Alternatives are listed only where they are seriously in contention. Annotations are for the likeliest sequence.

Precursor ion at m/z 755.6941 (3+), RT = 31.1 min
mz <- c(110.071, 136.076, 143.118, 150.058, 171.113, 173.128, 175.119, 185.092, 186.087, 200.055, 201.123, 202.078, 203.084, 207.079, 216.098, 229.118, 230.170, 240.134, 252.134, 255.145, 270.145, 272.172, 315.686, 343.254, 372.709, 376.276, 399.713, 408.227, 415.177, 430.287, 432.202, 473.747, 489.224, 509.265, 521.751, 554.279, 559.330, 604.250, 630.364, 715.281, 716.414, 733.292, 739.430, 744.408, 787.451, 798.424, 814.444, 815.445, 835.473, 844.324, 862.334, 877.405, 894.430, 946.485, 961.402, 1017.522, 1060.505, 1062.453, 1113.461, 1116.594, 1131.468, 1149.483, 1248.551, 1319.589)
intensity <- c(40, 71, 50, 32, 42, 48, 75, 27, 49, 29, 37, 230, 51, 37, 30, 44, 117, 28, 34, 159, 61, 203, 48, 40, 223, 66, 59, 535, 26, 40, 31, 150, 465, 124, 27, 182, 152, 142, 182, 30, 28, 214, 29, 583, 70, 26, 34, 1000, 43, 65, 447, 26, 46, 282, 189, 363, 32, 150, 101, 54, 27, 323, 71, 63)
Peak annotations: 175.119 [y1], 272.172 [y2], 432.202 [y3], 489.224 [y4], 604.250 [y5], 733.292 [y6], 862.334 [y7], 961.402 [y8], 1062.453 [y9], 1149.483 [y10], 1248.551 [y11], 1319.589 [y12], 343.254 [b1], 430.287 [b2], 559.330 [b3], 630.364 [b4], 744.408 [b5], 815.445 [b6], 946.485 [b7], 1017.522 [b8], 1116.594 [b9], 255.145 [y2-NH3], 415.177 [y3-NH3], 715.281 [y6-H2O], 844.324 [y7-H2O], 1131.468 [y10-H2O], 798.424 [b6-NH3], 716.414 [a5], 787.451 [a6], 143.118 [int. AV-CO], 171.113 [int. AV], 173.128 [int. TV-CO], 186.087 [int. AN], 201.123 [int. TV], 203.084 [int. AM], 229.118 [int. VE], 230.170 [intact tag]
Candidate peptides: {"[TMT6plex]-ISEANAMAVSTVEEDGC[Carbamidomethyl]PR": "confident"}
Chemical formula: C89[13C]4H154N25[15N]O35S2 | Calculated monoisotopic mass: 2264.0616 Da | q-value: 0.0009 | Cleavage: one end was not made by the enzyme

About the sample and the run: Material from Chryseobacterium sp. P567 was analysed. Sample details: strain: WX1; material: cells; time: 24 h; medium: doxycycline degradation medium. Digestion enzyme: trypsin. MS instrument: Orbitrap Exploris 480 | fragmentation: HCD.